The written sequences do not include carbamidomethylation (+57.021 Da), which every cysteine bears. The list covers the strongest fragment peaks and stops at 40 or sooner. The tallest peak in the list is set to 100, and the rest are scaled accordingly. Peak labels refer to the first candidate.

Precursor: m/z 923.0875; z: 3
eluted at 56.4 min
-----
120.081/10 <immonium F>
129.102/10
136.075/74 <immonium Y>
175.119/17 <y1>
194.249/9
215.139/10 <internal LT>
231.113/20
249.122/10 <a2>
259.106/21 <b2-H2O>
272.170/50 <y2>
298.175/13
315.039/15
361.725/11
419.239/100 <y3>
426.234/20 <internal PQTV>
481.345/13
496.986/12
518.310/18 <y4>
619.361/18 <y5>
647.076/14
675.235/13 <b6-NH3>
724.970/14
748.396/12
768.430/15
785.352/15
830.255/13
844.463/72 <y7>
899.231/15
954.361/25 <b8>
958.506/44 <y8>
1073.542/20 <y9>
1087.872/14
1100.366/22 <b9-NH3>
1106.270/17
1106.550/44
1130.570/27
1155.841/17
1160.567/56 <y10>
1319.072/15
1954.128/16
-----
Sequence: [+42.0106]-SFDENGFDYLLTYSDNPQTVFPR
ID confidence: 90%
Other candidates: none
Modifications: acetylation on the N-terminus
Chemical formula: C126H175N29O42
Precursor error: -1.5 ppm
Bonds covered: 10 of 22
Protein: StAR-related lipid transfer protein 7, mitochondrial (STARD7, Q9NQZ5)
Protein positions: 278-300
Neutral mass: 2766.241 Da

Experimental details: Organism(s): Homo sapiens. Protease for the digest: trypsin. The technique used to fragment the peptides was HCD.